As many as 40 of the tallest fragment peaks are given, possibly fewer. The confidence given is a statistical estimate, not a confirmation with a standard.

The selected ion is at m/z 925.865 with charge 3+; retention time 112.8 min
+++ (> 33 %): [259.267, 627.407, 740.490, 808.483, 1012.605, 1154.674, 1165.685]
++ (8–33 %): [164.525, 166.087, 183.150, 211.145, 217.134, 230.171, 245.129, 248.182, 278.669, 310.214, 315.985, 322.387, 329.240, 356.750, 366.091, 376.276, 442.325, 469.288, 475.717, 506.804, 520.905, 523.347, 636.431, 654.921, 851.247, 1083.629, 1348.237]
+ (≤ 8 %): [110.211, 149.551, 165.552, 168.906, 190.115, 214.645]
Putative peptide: [+229.1629]-VLQGIGSAGAAPIVM[+15.9949]PFIGDLFK[+229.1629]
Assignment confidence: high
Competing matches: none
Formula: C124[13C]8H213N27[15N]2O33S
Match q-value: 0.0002
Measured neutral mass: 2774.573 Da
Ion assignments:
- internal-PI-CO, 183.150
- internal-PI, 211.145
- internal-PF-CO, 217.134
- intact tag, 230.171
- internal-PF, 245.129
- internal-PIV, 310.214
- b1, 329.240
- y1, 376.276
- b2, 442.325
- y2, 523.347
- b4, 627.407
- y3, 636.431
- b5, 740.490
- y5, 808.483
- b9, 1012.605
- b11, 1154.674
- y8, 1165.685

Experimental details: The specimen is from Bacillus subtilis PY79. Digestion was done with trypsin. MS used: Orbitrap Fusion.